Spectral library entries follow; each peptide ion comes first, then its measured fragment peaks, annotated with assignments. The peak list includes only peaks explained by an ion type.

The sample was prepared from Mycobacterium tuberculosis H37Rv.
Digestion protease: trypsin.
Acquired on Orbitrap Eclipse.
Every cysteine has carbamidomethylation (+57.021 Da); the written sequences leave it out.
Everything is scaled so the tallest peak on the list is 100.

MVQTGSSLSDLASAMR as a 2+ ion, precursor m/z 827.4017
175.119 18 y(1)
185.128 6 internal LA
201.122 3 internal SL
203.121 57 a(2)
212.103 10 internal QT-H2O
228.134 9 internal VQ
230.113 11 internal QT
231.116 20 b(2)
306.159 5 y(2)
359.175 24 b(3)
377.196 7 y(3)
460.223 7 b(4)
464.229 19 y(4)
517.249 5 b(5)
535.267 23 y(5)
648.350 40 y(6)
703.342 41 y(14)-H2O++
763.376 25 y(7)
832.394 6 y(8)-H2O
850.410 69 y(8)
963.494 38 y(9)
1050.525 46 y(10)
1137.556 47 y(11)
1194.579 86 y(12)
1295.626 100 y(13)
1423.676 12 y(14)
Match confidence: 99%

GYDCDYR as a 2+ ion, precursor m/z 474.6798
136.076 73 immonium Y
158.092 45 y(1)-NH3
175.119 97 y(1)
193.097 100 a(2)
320.174 12 y(2)-H2O
338.183 76 y(2)
453.210 16 y(3)
613.241 28 y(4)
728.269 69 y(5)
Match confidence: 99%

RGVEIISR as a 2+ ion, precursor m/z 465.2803
112.087 7 immonium R-NH3
157.109 7 y(1)-H2O
158.092 20 y(1)-NH3
175.119 75 y(1)
245.125 21 y(2)-NH3
262.151 9 y(2)
425.217 13 b(4)-NH3
442.242 30 b(4)
456.277 22 parent-H2O++
456.769 100 parent-NH3++
488.319 16 y(4)
538.300 9 b(5)-NH3
555.327 27 b(5)
617.364 8 y(5)
640.417 15 a(6)
668.415 20 b(6)
755.443 14 b(7)
756.426 8 y(7)-NH3
773.453 37 y(7)
Match confidence: 99%

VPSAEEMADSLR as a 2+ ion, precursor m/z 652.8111
169.133 22 a(2)
175.118 27 y(1)
197.128 51 b(2)
238.118 9 internal PSA-H2O
256.130 7 internal PSA
337.190 8 b(4)-H2O
375.234 18 y(3)
385.174 7 internal PSAE
484.241 7 b(5)
490.258 12 y(4)
561.297 14 y(5)
594.278 19 y(11)-H2O++
603.279 100 y(11)++
692.341 25 y(6)
821.384 39 y(7)
950.426 36 y(8)
1021.462 44 y(9)
1108.491 93 y(10)
1205.543 23 y(11)
Match confidence: 99%